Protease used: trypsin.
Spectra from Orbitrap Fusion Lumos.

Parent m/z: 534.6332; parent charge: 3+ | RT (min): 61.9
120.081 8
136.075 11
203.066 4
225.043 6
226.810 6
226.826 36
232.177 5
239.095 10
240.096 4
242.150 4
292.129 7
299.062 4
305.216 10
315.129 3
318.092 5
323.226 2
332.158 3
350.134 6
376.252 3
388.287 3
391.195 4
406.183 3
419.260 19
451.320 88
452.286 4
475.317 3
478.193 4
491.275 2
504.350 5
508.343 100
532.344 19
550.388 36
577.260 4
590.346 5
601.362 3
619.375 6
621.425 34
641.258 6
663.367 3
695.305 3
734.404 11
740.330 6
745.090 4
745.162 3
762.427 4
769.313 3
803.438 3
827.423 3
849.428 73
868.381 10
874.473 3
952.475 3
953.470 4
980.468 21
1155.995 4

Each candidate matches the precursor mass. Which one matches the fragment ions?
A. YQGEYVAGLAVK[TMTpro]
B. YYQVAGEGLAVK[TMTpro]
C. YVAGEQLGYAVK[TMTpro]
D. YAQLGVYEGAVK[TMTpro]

Option: A; peptide: YQGEYVAGLAVK[TMTpro]. Ion matches (b and y): 8 for A, 4 for B, 4 for C and 3 for D.

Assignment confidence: 99%
Ions assigned:
136.08 immonium Y
242.15 internal AGL
292.13 b2
305.22 cleaved tag
315.13 internal QGE
350.13 internal GEY
391.20 internal YVAG
451.32 y1
478.19 b4
550.39 y2
621.43 y3
641.26 b5
740.33 b6
868.38 b8
Probable second peptide in the scan: [TMTpro]-NLSDDMIGK[TMTpro]/3 at m/z 534.30, with y2 508.34, b2 532.34, b3 619.38, b4 734.40, b5 849.43, b6 980.47